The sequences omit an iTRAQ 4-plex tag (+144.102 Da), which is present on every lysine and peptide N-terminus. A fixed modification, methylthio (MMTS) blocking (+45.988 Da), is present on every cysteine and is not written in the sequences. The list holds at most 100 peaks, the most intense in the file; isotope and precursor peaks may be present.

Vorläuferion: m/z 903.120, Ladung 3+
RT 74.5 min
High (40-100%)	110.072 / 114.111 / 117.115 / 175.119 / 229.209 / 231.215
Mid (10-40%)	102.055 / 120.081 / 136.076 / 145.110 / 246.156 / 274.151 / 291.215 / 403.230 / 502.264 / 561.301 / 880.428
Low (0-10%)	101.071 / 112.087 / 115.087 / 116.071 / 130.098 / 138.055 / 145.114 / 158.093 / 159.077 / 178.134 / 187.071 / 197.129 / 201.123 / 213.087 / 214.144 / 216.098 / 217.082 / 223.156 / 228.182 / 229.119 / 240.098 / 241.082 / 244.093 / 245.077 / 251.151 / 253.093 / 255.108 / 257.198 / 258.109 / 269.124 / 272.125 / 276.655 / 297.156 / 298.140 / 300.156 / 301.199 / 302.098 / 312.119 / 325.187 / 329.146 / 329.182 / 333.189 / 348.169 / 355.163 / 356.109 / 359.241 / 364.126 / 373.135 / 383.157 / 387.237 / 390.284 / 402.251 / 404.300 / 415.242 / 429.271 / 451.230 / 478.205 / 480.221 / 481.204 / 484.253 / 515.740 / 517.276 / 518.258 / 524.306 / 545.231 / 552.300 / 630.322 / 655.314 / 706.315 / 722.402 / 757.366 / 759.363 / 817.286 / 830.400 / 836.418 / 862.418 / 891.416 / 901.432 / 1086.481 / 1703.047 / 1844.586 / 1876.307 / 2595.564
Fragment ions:
101.07,immonium Q
102.06,immonium E
110.07,immonium H
112.09,immonium R-NH3
114.11,tag reporter
117.12,tag reporter
145.11,intact tag
158.09,y1-NH3
175.12,y1
246.16,a1
272.13,internal-EAA
274.15,b1
300.16,internal-AVE
329.15,internal-QEA
329.18,internal-SQL
359.24,a2
373.14,internal-DQE
387.24,b2
403.23,y3
478.21,internal-DPQH
481.20,internal-HDLD
484.25,b3-H2O
502.26,b3
518.26,y4
630.32,b4
655.31,y5
706.32,internal-PQHDLD
759.36,b5
830.40,b6
862.42,y7-H2O
880.43,y7
901.43,b7
Matches: {"EIDQEAAVEVSQLRDPQHDLDR": "99%"}
Mods: only the fixed ones | Formula: C110[13C]3H183N34[15N]O42 | Explained intensity: 52% | Bonds covered: 12 of 21 | Observed mass: 2706.338 Da

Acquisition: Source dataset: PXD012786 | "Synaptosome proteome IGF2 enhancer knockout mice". Organism of origin: Mus musculus. Cleavage enzyme: trypsin. MS instrument: Q Exactive.